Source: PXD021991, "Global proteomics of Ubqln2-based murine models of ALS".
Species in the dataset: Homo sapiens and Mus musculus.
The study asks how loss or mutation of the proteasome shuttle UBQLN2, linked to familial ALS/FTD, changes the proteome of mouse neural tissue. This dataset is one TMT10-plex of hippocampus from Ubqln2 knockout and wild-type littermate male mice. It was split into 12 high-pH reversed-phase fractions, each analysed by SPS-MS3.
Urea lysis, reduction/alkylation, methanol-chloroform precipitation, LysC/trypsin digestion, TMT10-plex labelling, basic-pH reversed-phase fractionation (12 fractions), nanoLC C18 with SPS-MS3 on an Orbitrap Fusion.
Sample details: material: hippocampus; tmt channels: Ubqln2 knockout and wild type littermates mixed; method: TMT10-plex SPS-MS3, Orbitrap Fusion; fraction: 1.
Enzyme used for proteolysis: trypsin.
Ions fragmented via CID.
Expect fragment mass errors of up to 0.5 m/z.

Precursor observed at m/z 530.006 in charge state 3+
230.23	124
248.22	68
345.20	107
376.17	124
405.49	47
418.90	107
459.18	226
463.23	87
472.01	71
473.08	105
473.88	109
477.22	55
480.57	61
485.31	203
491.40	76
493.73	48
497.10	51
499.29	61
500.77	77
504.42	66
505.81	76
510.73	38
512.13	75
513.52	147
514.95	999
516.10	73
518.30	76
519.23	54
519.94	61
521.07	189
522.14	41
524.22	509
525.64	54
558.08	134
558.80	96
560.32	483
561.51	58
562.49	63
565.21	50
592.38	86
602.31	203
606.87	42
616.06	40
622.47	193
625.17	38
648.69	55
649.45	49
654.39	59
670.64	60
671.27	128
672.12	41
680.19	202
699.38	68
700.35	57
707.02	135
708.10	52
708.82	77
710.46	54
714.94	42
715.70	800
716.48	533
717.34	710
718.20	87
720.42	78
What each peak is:
y1 +K[+229.1629]: 376.17
y2 +S: 463.23
y3 +P: 560.32
y7²⁺: 622.47
b1 +[+229.1629]-D: 345.20
b2 +N: 459.18
b2²⁺: 230.23
b4 +VL: 671.27
b5²⁺ +K[+229.1629]: 514.95
precursor-H2O³⁺: 524.22
y3 M+1: 561.51
b4 M+1: 672.12
ID: [+229.1629]-DNVLK[+229.1629]PSK[+229.1629]
How sure: near certain, 99%
Elemental formula: C63[13C]12H129N14[15N]3O19
Intensity explained: 34%
Bonds covered: 6 of 7
Protein match: E3 ubiquitin-protein ligase RBBP6 (Rbbp6, P97868)
Taxon: Mus musculus
Measured neutral mass: 1586.996 Da